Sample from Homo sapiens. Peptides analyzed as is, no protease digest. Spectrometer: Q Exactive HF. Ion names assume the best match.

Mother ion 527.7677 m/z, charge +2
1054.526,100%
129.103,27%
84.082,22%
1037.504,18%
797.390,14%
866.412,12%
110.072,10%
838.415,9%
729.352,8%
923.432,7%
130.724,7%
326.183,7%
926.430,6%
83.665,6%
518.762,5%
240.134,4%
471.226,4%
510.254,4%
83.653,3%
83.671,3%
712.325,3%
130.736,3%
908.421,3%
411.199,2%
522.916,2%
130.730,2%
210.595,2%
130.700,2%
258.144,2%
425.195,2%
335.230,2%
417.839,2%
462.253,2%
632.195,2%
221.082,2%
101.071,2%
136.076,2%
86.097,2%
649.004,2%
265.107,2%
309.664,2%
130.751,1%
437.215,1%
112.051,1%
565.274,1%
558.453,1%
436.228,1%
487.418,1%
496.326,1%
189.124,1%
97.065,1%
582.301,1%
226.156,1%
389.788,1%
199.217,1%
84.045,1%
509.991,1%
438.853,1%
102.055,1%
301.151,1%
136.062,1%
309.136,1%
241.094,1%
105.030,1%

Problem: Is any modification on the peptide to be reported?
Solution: No, nothing to report.

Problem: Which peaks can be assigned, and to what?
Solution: {"y(2) +GL": 189.124, "y(3) +H": 326.183, "y(5) +QQ": 582.301, "y(7) +SQ": 797.390, "y(8) +E": 926.430, "b(2) +KE": 258.144, "b(5)^2+ +SQQ": 301.151, "b(6) +Q": 729.352, "b(7) +H": 866.412, "b(8) +G": 923.432, "y(4)-H2O": 436.228, "y(4)-NH3": 437.215, "y(5)-NH3": 565.274, "y(8)-H2O": 908.421, "b(2)-H2O": 240.134, "b(6)-NH3": 712.325, "b(7)-NH3^2+": 425.195, "a(7)": 838.415, "parent-H2O^2+": 518.762, "parent": 1054.526, "E-H2O immonium": 84.045, "K-NH3 immonium": 84.082, "L/I immonium": 86.097, "Q immonium": 101.071, "E immonium": 102.055, "H immonium": 110.072}

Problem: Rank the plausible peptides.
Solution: KESQQQHGL 0.99

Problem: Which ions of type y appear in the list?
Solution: y2, y3, y5, y7 and y8.

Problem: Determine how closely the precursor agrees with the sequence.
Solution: The calculated m/z is 527.7674, so the error is +0.5 ppm.

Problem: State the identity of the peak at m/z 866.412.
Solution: m/z 866.412 is labelled b(7), which refers to the first 7 residues (KESQQQH), charge 1+.

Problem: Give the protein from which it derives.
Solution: Signal recognition particle subunit SRP68 (SRP68, Q9UHB9), residues 67 to 75.